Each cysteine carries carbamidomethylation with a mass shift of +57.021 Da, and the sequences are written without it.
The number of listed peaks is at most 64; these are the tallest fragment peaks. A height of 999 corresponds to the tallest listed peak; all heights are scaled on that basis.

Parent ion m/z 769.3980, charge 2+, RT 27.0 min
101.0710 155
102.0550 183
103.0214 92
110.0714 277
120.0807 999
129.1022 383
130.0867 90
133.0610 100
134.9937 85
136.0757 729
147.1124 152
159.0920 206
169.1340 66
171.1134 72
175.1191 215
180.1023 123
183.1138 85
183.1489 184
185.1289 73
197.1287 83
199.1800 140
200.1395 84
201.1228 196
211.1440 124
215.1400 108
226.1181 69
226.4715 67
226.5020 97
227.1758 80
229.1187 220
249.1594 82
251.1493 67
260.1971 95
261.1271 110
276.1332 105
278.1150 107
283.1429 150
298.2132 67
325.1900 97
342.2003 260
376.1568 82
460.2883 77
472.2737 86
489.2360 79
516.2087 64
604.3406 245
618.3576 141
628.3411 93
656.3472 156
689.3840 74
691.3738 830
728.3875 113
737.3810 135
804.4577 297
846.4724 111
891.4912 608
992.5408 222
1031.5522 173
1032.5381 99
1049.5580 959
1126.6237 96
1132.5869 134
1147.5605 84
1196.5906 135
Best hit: LDLM(+15.99)GTSISGSALTR
Confidence: almost certain
Close rivals: none in contention
Elemental formula: C63H112N18O24S | Mass error: -0.2 ppm | Intensity explained: 40% | Backbone bonds with an ion: 10 of 14 | Protein: Protein DIA2 (DIA2, Q08496) | Species: Saccharomyces cerevisiae | Measured neutral mass: 1536.781 Da
Fragment ions: y11+ at 1049.56, y7+ at 691.37, y9+ at 891.49, y8+ at 804.46, b3+ at 342.20, y6+ at 604.34, y10+ at 992.54, b2+ at 229.12, y1+ at 175.12, a2+ at 201.12, y11-H2O+ at 1031.55, y12+ at 1196.59, y11-NH3+ at 1032.54, int. DLM(+15.99) at 376.16, b4+ at 489.24, y4+ at 460.29

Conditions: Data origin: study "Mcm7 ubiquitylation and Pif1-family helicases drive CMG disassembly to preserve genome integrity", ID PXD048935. This one is from Saccharomyces cerevisiae. Proteolytic enzyme: trypsin. MS used: Orbitrap Exploris 480.